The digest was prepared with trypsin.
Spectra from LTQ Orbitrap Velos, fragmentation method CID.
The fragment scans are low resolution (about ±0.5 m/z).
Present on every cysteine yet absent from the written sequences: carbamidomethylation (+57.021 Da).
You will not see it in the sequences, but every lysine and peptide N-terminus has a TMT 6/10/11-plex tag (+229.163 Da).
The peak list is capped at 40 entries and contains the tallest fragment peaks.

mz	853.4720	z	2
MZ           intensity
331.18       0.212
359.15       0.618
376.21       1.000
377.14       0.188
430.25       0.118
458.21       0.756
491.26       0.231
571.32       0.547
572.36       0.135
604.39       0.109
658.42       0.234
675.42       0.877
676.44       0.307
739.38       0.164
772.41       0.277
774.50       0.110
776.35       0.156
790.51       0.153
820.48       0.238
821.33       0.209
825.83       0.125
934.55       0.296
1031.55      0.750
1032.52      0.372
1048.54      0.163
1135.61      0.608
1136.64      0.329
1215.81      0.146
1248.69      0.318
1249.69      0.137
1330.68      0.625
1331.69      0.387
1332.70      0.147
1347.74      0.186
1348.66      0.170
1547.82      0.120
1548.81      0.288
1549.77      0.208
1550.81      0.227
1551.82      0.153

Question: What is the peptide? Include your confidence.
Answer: EVISNGSDALDK 0.99

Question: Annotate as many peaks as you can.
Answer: y1 at 376.21 | y2 at 491.26 | y3 at 604.39 | y4 at 675.42 | y5 at 790.51 | y7 at 934.55 | y8 at 1048.54 | y9 at 1135.61 | y10 at 1248.69 | y11 at 1347.74 | b1 at 359.15 | b2 at 458.21 | b3 at 571.32 | b4 at 658.42 | b5 at 772.41 | b8 at 1031.55 | b11 at 1330.68 | a1 at 331.18 | a2 at 430.25 | y1 13C at 377.14 | b3 13C at 572.36 | y4 13C at 676.44 | b8 13C at 1032.52 | y9 13C at 1136.64 | y10 13C at 1249.69 | b11 13C at 1331.69 | y11 13C at 1348.66